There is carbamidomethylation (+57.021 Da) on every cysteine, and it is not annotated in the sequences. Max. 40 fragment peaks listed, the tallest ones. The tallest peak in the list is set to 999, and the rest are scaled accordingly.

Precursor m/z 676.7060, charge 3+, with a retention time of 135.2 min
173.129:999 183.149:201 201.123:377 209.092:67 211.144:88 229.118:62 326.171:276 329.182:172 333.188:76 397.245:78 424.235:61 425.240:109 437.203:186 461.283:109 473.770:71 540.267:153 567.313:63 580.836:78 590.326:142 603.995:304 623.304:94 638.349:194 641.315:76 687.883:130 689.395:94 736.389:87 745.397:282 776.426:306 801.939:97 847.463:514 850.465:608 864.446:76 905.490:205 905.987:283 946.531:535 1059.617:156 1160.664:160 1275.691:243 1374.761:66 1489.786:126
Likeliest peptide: TVQPIDVDTIVASVEKTGR
Certainty: confident, 99%
Chemical formula: C87H150N24O31 | Calculated mass: 2027.0899 Da | Error: +3.1 ppm | Matched intensity: 90% | Bonds covered: 15 of 18 | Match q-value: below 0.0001 | Order not shown by the fragments: T1-V2, T17-R19
Annotation: a2+ 173.129, int PI-CO 183.149, b2+ 201.123, int PI 211.144, int ID 229.118, int PID 326.171, b3+ 329.182, y3+ 333.188, y8++ 424.235, int PIDV 425.240, y4+ 461.283, y9++ 473.770, int PIDVD 540.267, y16+++ 567.313, y11++ 580.836, y5+ 590.326, y12++ 638.349, int PIDVDT 641.315, y13++ 687.883, y6+ 689.395, b7-NH3+ 736.389, y14++ 745.397, y7+ 776.426, y15++ 801.939, y8+ 847.463, y16++ 850.465, y17-H2O++ 905.490, y17-NH3++ 905.987, y9+ 946.531, y10+ 1059.617, y11+ 1160.664, y12+ 1275.691, y13+ 1374.761, y14+ 1489.786

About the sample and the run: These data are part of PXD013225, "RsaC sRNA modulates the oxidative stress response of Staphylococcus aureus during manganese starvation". Sample: Staphylococcus aureus. Recorded for this sample: material: cytoplasmic proteins; method: label-free nanoLC-MS/MS. Proteolytic enzyme: trypsin.